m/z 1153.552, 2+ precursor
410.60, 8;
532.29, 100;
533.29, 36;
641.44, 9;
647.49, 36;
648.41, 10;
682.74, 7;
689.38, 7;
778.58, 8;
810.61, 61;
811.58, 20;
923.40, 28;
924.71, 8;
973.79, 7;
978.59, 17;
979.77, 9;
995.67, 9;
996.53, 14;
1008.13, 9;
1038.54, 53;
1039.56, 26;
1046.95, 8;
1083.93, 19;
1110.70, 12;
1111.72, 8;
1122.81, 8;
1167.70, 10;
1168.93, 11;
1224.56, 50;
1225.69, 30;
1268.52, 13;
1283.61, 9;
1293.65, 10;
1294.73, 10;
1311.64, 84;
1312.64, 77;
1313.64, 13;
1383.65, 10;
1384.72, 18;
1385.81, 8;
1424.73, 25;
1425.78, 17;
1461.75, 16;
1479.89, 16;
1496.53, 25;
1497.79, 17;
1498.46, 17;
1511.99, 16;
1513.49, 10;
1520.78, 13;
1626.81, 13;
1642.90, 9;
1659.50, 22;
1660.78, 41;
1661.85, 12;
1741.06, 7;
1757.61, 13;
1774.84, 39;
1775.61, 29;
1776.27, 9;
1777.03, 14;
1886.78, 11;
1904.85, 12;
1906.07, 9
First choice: AALFYDNSLSGEDIYDPFLR
ID confidence: 99%
PTMs: none; Chemical formula: C106H152N24O34; Calculated mass: 2305.0903 Da; Matched intensity: 60%; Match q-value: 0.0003; Precursor neutral mass: 2305.089 Da; Residues the ladder does not order: A1-S8, P17-R20
Fragment assignments: 532.29: y4+, 647.49: y5+, 810.61: y6+, 923.40: y7+, 1038.54: y8+, 1167.70: y9+, 1224.56: y10+, 1311.64: y11+, 1424.73: y12+, 995.67: b9+, 1268.52: b12+, 1383.65: b13+, 1774.84: b16+, 1293.65: y11-H2O+, 1886.78: y16-NH3+, 978.59: b9-NH3+, 533.29: y4+ M+1, 648.41: y5+ M+1, 811.58: y6+ M+1, 979.77: b9-NH3+ M+1, 1039.56: y8+ M+1, 1225.69: y10+ M+1, 1312.64: y11+ M+1, 1425.78: y12+ M+1

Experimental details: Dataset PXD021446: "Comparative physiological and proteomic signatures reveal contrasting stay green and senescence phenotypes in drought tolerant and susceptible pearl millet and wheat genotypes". Species listed for the study: Triticum aestivum and [Pennisetum] glaucum subsp. monodii. Recorded for this sample: extract: total protein, SDS-PAGE pre-fractionated, in-gel tryptic digest. Enzymatic digestion was performed using trypsin. For these measurements the instrument was LTQ Orbitrap Elite and fragmentation was done by CID. MS2 resolution: low (0.5 m/z tolerance).